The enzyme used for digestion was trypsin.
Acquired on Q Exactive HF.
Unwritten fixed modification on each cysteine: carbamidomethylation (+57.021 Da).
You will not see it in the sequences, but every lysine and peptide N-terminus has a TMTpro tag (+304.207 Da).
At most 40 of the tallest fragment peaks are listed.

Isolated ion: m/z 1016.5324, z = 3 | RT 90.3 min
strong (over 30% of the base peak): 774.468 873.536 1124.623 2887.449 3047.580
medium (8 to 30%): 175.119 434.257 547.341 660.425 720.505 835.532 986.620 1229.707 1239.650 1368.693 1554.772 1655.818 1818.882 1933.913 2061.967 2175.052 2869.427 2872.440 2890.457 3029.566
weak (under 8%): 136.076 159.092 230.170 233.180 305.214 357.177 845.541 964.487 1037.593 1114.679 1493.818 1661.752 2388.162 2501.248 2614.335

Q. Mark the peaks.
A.
imm(Y) 136.076
imm(W) 159.092
y1 175.119
whole tag 305.214
int. IQD 357.177
b1 434.257
b2 547.341
b3 660.425
y3 720.505
b4 774.468
y4 835.532
a5 845.541
b5 873.536
b6 986.620
y6 1037.593
b7 1114.679
y7 1124.623
b8 1229.707
y8 1239.650
y9 1368.693
b10 1493.818
y10 1554.772
y11 1655.818
y12 1818.882
y13 1933.913
y14 2061.967
y15 2175.052
y17 2388.162
y18 2501.248
y19 2614.335
precursor 3047.580

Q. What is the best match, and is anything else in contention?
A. {"ELLNVIQDYTWEDSSDDKIR": "99%"}

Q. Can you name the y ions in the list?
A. y1, y3, y4, y6, y7, y8, y9, y10, y11, y12, y13, y14, y15, y17, y18 and y19.

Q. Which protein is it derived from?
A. VPS35 endosomal protein-sorting factor-like (Vps35l, Q5XI83), residues 773 to 792; the same sequence is also encoded elsewhere (other genes: 1).